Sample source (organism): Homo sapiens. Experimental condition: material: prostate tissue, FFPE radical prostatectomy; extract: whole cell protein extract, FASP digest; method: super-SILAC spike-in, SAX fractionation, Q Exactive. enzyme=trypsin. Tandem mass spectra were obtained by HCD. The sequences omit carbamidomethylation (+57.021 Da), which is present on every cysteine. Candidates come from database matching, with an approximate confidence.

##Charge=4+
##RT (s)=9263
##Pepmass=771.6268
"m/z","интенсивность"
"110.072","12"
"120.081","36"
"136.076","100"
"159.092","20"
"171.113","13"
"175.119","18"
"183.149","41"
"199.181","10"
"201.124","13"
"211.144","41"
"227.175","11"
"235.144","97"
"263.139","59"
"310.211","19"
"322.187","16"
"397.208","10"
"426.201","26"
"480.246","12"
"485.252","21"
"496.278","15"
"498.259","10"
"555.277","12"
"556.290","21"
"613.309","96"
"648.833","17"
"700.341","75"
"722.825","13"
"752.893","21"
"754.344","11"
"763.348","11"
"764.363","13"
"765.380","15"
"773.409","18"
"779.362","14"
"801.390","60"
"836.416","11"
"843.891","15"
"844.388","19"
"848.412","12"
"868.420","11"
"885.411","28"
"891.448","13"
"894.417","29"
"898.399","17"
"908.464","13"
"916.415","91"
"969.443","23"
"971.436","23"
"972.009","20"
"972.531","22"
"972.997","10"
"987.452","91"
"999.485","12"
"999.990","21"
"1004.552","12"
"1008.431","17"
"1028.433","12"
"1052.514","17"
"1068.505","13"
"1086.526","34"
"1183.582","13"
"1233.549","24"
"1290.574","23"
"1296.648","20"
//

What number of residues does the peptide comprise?
A total of 27 residues.

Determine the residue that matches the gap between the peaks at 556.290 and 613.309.
Taking the difference yields 57.019, in agreement with glycine (G), residue mass 57.021.

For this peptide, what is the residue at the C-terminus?
R = arginine.

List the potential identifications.
YVYVWHCPQGPGLETPLVADTSGAYFR, probability 0.99

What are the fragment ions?
110.072 [imm. H] | 120.081 [imm. F] | 136.076 [imm. Y] | 159.092 [imm. W] | 171.113 [int(GL)] | 175.119 [y1] | 183.149 [int(PL-CO)] | 211.144 [int(PL)] | 235.144 [a2] | 263.139 [b2] | 310.211 [int(PLV)] | 322.187 [y2] | 397.208 [int(PGLE)] | 426.201 [b3] | 485.252 [y3] | 496.278 [int(PLVAD)] | 498.259 [int(PGLET)] | 556.290 [y4] | 613.309 [y5] | 648.833 [y12²⁺] | 700.341 [y6] | 722.825 [b12²⁺] | 779.362 [b13²⁺] | 801.390 [y7] | 843.891 [b14²⁺] | 844.388 [b14²⁺ iso1] | 848.412 [b6] | 885.411 [b15-H2O²⁺] | 894.417 [b15²⁺] | 898.399 [y8-H2O] | 916.415 [y8] | 969.443 [y9-H2O] | 987.452 [y9] | 999.485 [b17²⁺] | 999.990 [b17²⁺ iso1] | 1008.431 [b7] | 1068.505 [y10-H2O] | 1086.526 [y10] | 1233.549 [b9] | 1290.574 [b10] | 1296.648 [y12]